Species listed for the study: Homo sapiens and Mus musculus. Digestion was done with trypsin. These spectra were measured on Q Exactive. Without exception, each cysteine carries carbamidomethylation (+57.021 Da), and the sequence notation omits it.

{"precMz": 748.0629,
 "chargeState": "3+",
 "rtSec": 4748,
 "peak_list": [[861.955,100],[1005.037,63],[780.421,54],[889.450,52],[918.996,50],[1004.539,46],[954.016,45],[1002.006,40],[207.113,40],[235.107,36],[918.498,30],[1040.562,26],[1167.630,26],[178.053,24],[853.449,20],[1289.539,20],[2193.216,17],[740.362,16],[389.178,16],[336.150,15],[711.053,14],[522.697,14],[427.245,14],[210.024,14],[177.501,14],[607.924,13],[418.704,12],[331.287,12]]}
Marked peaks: {"a2": 207.113, "b2": 235.107, "b4-H2O": 389.178, "y14²⁺": 780.421, "y15-NH3²⁺": 853.449, "y15²⁺": 861.955, "y16²⁺": 918.498, "y16²⁺ 13C": 918.996, "y17²⁺": 954.016, "y18²⁺": 1004.539, "y18²⁺ 13C": 1005.037}
Peptide: YATALYSAASKQNKLEQVEK
P(correct): 90%
Mods: none | Elemental formula: C99H160N26O33 | Monoisotopic mass: 2241.1641 Da | Explained intensity: 59% | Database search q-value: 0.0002 | Protein: ATP synthase peripheral stalk subunit OSCP, mitochondrial (ATP5PO, P48047) | Observed mass: 2241.167 Da